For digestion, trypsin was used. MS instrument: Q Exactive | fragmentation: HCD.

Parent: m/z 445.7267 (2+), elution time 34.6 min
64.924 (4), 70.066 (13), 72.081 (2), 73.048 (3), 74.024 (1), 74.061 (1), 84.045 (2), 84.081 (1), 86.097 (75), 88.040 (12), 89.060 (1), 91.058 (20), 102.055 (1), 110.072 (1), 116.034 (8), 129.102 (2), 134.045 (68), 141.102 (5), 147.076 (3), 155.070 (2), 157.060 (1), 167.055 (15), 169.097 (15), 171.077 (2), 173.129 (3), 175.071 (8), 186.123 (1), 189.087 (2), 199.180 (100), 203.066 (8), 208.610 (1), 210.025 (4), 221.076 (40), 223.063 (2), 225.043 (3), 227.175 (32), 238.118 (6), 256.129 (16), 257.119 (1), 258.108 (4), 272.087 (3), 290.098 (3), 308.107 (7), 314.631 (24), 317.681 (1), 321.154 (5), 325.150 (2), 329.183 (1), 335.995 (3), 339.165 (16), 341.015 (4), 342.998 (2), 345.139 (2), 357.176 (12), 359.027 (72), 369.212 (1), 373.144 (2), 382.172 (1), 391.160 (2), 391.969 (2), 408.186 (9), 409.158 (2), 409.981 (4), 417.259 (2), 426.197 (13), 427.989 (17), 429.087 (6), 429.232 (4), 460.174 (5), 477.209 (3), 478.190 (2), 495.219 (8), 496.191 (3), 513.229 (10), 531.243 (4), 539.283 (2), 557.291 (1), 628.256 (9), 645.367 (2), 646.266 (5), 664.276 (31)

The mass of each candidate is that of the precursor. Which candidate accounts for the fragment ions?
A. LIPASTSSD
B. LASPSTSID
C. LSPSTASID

It is A, LIPASTSSD.

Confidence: 99%
Peak assignments:
70.066: P immonium
74.061: T immonium
86.097: L/I immonium
88.040: D immonium
116.034: y1-18
134.045: y1
141.102: internal-PA-28
147.076: internal-SS-28
157.060: internal-SS-18
169.097: internal-PA
171.077: internal-ST-18
175.071: internal-SS
189.087: internal-ST
199.180: a2
203.066: y2-18
221.076: y2
227.175: b2
238.118: internal-PAS-18
256.129: internal-PAS
290.098: y3-18
308.107: y3
357.176: internal-PAST
369.212: internal-IPAS
409.158: y4
496.191: y5
531.243: internal-PASTSS
646.266: y7-18
664.276: y7